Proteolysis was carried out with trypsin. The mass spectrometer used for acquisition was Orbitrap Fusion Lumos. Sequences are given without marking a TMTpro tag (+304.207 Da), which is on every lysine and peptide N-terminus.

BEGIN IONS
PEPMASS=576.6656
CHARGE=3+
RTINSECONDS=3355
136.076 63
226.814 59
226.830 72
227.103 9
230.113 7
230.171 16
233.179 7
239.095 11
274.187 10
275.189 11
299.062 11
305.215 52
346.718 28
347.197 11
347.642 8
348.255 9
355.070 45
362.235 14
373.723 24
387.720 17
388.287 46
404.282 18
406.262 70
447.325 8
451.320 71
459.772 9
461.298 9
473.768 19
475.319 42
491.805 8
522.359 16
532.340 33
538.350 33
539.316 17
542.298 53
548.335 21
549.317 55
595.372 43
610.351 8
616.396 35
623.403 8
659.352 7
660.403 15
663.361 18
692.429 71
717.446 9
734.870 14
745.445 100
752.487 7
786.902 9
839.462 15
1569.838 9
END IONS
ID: TPLEYQPGSK
Reliability: 99%
Other candidates: none close
Elemental formula: C66[13C]14H128N14[15N]4O23
Calculated monoisotopic mass: 1726.9751 Da
Mass error: -0.1 ppm
Bonds covered: 7 of 9
Stretches of unproven order: P2-L3, Y5-Q6
Interpreted peaks:
- imm(Y), 136.076
- tag ion, 305.215
- y4++, 346.718
- b1+, 406.262
- y1+, 451.320
- a2+, 475.319
- y2+, 538.350
- y3+, 595.372
- b3+, 616.396
- y4+, 692.429
- a4+, 717.446
- b4+, 745.445